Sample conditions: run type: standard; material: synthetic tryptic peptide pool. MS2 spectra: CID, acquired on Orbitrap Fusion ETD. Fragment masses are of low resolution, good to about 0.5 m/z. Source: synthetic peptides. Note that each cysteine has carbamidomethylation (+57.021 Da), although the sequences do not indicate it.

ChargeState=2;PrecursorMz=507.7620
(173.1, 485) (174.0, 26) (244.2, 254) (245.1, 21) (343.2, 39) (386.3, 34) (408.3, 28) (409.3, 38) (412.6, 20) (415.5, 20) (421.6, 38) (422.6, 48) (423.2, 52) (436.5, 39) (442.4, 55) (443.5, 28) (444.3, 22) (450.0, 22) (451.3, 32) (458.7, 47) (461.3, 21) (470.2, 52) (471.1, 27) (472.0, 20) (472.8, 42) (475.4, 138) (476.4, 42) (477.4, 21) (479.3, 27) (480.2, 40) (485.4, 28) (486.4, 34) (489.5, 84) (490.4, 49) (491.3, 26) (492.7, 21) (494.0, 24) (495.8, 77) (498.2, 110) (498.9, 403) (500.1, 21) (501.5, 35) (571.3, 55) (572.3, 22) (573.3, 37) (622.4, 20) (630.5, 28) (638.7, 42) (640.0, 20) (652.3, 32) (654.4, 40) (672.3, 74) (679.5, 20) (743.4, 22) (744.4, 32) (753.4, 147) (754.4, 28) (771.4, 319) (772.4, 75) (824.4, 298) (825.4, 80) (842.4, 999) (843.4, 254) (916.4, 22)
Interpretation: EKADEVVAPG
ID confidence: 99%
Other candidates: n/a
Mods: none; Chemical formula: C43H71N11O17; Theoretical neutral mass: 1013.5029 Da; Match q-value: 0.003; Measured neutral mass: 1013.509 Da; Cleavage: one end was not made by the enzyme; Order not shown by the fragments: E1-D4, P9-G10
Interpreted peaks:
y2	173.1
y3	244.2
y4	343.2
parent-H2O^2	498.9
y6	571.3
y6+i	572.3
b5	573.3
b6-H2O	654.4
b6	672.3
a7	743.4
b7-H2O	753.4
b7	771.4
b7+i	772.4
b8-H2O	824.4
b8	842.4
b8+i	843.4